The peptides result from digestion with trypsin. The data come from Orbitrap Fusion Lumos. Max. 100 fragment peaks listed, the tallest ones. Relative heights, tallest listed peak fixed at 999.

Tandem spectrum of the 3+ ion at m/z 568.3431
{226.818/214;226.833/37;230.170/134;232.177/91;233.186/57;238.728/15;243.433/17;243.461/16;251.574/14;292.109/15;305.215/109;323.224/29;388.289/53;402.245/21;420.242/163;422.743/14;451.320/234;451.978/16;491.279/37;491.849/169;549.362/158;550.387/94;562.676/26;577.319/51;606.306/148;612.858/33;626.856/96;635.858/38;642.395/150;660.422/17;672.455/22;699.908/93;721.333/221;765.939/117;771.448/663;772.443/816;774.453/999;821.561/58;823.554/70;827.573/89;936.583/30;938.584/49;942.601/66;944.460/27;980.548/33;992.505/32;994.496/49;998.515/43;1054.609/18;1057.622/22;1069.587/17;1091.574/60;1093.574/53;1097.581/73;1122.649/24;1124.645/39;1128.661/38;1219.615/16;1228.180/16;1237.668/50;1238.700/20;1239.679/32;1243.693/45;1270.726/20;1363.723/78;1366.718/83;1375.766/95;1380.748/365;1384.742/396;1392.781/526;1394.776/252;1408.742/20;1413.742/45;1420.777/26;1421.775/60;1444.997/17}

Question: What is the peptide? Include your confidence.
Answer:
#1 (+304.21)-DAN(+0.98)DK(+304.21)VK(+304.21) 99%

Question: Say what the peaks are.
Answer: cleaved tag (305.215), b1 (420.242), y1 (451.320), b2 (491.279), y3^2 (491.849), y4^2 (549.362), y2 (550.387), b5^2 (577.319), b3 (606.306), b6^2 (626.856), y6^2 (642.395), b4 (721.333)

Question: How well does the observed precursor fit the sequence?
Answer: The computed m/z is 568.3434; the error is therefore -0.5 ppm.

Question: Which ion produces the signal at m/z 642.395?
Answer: The ion at m/z 642.395 is y6^2, corresponding to the last 6 residues (ANDKVK), charge 2+.

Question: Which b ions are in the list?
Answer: b1, b2, b3, b4, b5 and b6.

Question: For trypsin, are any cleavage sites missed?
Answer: 1 missed: after K5.